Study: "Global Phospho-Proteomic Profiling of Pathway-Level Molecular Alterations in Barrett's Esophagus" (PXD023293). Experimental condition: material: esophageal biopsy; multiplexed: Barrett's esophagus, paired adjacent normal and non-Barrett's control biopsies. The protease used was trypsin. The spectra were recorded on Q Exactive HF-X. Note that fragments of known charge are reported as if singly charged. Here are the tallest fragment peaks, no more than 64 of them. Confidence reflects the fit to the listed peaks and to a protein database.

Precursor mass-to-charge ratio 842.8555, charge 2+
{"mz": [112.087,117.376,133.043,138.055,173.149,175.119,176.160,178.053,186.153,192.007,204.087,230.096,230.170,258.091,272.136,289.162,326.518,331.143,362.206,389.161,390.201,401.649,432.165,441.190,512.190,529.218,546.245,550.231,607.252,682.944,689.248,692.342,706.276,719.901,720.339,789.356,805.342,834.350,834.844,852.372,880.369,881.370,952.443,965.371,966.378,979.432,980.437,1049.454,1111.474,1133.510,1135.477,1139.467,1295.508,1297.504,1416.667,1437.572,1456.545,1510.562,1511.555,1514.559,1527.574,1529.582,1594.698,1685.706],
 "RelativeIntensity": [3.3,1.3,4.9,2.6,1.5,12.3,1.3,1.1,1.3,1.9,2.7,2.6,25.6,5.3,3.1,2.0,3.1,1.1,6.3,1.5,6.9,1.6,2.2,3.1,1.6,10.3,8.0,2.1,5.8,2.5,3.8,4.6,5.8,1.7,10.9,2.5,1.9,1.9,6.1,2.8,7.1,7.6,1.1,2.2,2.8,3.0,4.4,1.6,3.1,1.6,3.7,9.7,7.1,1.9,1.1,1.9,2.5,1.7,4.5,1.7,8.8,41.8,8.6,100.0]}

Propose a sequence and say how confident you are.
#1 (tmt)-C(cam)C(cam)GLC(cam)VC(cam)PC(cam)NR, 0.99

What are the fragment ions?
  112.087 imm. R-NH3
  133.043 imm. C(cam)
  175.119 y1
  230.170 tag ion
  272.136 y2-NH3
  289.162 y2
  331.143 C(cam)GL internal
  362.206 a1
  390.201 b1
  432.165 y3-NH3
  529.218 y4-NH3
  546.245 y4
  550.231 b2
  607.252 b3
  689.248 y5-NH3
  692.342 a4
  706.276 y5
  720.339 b4
  805.342 y6
  834.350 p-NH3++
  852.372 a5
  880.369 b5
  881.370 b5 M+1
  965.371 y7
  979.432 b6
  1111.474 a7
  1135.477 y9
  1139.467 b7
  1295.508 y10

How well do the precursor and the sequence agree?
The calculated m/z comes out at 842.8560, for an error of -0.6 ppm.

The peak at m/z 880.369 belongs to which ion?
That peak, m/z 880.369, is b5: the first 5 residues (CCGLC), charge 1+.